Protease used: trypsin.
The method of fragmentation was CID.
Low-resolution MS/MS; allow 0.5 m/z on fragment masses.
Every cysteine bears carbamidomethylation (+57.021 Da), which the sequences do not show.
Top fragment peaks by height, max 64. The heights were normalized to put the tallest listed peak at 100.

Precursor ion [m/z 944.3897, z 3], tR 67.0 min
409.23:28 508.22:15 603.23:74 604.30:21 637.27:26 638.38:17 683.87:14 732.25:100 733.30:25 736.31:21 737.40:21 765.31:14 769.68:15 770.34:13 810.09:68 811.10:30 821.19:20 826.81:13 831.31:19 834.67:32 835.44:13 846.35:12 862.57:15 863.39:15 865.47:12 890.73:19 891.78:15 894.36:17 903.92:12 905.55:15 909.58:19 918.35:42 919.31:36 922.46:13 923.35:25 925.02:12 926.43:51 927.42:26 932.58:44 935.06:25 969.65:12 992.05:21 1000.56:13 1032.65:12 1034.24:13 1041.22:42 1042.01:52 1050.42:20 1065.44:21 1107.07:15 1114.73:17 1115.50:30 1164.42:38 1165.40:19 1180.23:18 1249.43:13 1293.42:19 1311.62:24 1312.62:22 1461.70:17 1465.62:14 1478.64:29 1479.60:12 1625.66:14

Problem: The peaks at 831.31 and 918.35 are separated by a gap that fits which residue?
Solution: The residue matching the gap of 87.04 is serine (S), residue mass 87.03.

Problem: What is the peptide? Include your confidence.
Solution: DLDEEYEGNVEATGEDFSVEPSDER - firm, 99%

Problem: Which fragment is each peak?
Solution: 603.23 (y(5)), 732.25 (y(6) +E), 831.31 (y(7) +V), 918.35 (y(8) +S), 1065.44 (y(9) +F), 683.87 (y(12)²⁺ +GED), 769.68 (y(14)²⁺ +AT), 834.67 (y(15)²⁺ +E), 969.65 (y(18)²⁺ +GNV), 1034.24 (y(19)²⁺ +E), 1180.23 (y(21)²⁺ +EY), 765.31 (b(6)), 894.36 (b(7) +E), 1164.42 (b(10) +GNV), 1293.42 (b(11) +E), 1465.62 (b(13) +AT), 826.81 (b(15)²⁺ +GE), 1050.42 (b(19)²⁺), 992.05 (b(18)-H2O²⁺), 923.35 (a(8)), 604.30 (y(5) 13C), 1165.40 (b(10) 13C)

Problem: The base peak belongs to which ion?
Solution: m/z: 732.25 | Ion: y(6) | Description: the last 6 residues (EPSDER), charge 1+

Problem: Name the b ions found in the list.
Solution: b6, b7, b10, b11, b13, b15 and b19.

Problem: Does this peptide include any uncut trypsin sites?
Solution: There are none.

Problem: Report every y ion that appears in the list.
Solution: y5, y6, y7, y8, y9, y12, y14, y15, y18, y19 and y21.